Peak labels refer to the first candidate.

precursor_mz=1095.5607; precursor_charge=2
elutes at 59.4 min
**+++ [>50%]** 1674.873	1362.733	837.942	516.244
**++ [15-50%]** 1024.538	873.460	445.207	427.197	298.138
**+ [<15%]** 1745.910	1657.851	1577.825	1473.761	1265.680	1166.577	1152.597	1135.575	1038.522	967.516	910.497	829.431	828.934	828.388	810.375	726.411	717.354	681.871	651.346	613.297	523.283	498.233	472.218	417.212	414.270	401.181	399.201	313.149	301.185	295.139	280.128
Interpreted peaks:
- y5, 523.283
- y11, 1152.597
- y15, 1577.825
- y16 +P, 1674.873
- y16++, 837.942
- b4, 516.244
- b5 +P, 613.297
- b9, 1038.522
- y11-NH3, 1135.575
- y16-NH3, 1657.851
- y16-H2O++, 828.934
- y16-NH3++, 829.431
- b4-H2O, 498.233
- int. NPT-H2O, 295.139
- int. NPT, 313.149
Peptide candidates:
#1 WVETPLNPTGESRSIAAYAK, probability 60%
#2 another sequence or form, probability 40%
Precursor neutral mass: 2189.107 Da

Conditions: Organisms in this study: Yarrowia lipolytica and Rhodotorula toruloides. Conditions of this sample: strain: IFO0880; material: cells; method: label-free data-dependent acquisition, Orbitrap Fusion Lumos. Proteolysis: trypsin. Tandem mass spectra were obtained by HCD.